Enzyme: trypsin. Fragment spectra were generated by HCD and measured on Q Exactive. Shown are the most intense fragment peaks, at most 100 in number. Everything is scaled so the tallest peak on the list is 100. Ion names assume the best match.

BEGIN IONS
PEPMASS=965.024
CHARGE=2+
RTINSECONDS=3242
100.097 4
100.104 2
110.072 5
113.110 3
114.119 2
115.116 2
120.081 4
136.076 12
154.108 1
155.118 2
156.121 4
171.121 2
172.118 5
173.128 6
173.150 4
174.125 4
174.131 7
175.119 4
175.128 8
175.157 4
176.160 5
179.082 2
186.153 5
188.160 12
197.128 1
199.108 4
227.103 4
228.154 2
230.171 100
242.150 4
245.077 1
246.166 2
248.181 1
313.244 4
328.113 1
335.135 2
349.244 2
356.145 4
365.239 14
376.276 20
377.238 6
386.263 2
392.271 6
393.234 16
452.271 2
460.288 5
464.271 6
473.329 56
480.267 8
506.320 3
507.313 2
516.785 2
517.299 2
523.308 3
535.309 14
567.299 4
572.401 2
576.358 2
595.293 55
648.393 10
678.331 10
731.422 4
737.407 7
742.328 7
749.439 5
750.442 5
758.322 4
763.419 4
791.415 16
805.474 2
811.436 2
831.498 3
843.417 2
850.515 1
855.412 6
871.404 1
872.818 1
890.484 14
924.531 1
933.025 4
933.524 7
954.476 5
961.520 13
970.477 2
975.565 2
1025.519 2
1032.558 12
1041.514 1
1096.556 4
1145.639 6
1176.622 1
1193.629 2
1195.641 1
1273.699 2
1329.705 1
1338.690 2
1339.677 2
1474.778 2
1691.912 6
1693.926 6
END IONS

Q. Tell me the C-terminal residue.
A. Lysine, K.

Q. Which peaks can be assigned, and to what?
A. 136.076 immonium Y, 230.171 intact tag, 242.150 internal VAA, 365.239 a1, 376.276 y1, 393.234 b1, 452.271 a2, 480.267 b2, 567.299 a3, 576.358 y3, 595.293 b3, 758.322 b4, 843.417 a5, 871.404 b5, 970.477 b6, 1041.514 b7

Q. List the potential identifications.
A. (+229.16)-YSDM(+31.99)IVAAIQAEK(+229.16)
Est. probability: 90%

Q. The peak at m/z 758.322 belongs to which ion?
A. Peak m/z 758.322 -> b4: the first 4 residues (YSDM), charge 1+.

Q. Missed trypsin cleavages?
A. None present.

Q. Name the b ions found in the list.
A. b1, b2, b3, b4, b5, b6 and b7.